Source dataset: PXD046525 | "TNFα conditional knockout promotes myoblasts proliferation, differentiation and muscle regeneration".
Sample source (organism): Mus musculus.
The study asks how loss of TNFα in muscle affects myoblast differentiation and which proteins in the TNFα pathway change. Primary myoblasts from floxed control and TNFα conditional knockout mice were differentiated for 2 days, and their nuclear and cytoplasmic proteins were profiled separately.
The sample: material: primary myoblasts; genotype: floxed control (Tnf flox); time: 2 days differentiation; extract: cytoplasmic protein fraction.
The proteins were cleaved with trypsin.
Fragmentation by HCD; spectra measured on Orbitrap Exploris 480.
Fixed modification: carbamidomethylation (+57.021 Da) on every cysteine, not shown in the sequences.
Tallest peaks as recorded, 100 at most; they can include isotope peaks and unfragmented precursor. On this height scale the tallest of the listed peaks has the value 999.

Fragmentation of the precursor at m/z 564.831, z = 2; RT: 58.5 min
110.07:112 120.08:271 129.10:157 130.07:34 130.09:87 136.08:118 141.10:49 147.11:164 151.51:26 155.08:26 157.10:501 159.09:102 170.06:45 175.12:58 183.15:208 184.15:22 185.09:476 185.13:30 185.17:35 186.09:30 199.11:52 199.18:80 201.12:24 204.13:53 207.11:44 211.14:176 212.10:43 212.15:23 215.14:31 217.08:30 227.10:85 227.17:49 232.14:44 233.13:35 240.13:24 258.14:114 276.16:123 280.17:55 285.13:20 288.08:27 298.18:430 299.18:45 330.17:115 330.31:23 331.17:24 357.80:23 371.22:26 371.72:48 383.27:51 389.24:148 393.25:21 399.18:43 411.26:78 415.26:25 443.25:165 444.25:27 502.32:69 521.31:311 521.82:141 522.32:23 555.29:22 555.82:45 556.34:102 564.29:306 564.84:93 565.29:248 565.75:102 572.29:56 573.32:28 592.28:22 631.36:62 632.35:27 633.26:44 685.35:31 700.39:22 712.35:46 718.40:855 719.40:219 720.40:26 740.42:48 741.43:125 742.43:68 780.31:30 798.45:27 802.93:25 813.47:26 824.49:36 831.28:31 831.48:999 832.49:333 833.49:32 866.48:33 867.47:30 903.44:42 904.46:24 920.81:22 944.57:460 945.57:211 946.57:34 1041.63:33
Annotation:
147.11 y1+
276.16 y2+
389.24 y3+
502.32 y4+
631.36 y5+
718.40 y6+
831.48 y7+
944.57 y8+
521.31 y9++
185.09 b2+
298.18 b3+
411.26 b4+
740.42 b7+
129.10 y1-H2O+
130.09 y1-NH3+
258.14 y2-H2O+
700.39 y6-H2O+
813.47 y7-H2O+
280.17 b3-H2O+
393.25 b4-H2O+
157.10 a2+
383.27 a4+
555.82 parent-H2O++
183.15 int(PI-CO)
199.18 int(II-CO)
201.12 int(IS)
211.14 int(PI)
217.08 int(SE)
227.17 int(II)
330.17 int(ISE)
443.25 int(IISE)
184.15 int(PI-CO) iso1
186.09 b2+ iso1
212.15 int(PI) iso1
299.18 b3+ iso1
331.17 int(ISE) iso1
444.25 int(IISE) iso1
521.82 y9++ iso1
522.32 y9++ iso2
719.40 y6+ iso1
720.40 y6+ iso2
832.49 y7+ iso1
833.49 y7+ iso2
945.57 y8+ iso1
946.57 y8+ iso2
Best match: SPIISEIIEK [99%]
Mods: none; Formula: C51H89N11O17; Theoretical neutral mass: 1127.6438 Da; Share of listed intensity explained: 70%; Bonds covered: 9 of 9; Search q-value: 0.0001; Source protein: Complex I assembly factor TMEM126B, mitochondrial (Tmem126b, Q9D1R1); Protein's organism: Mus musculus; Observed mass: 1127.647 Da; Order not fixed by the main ion series: none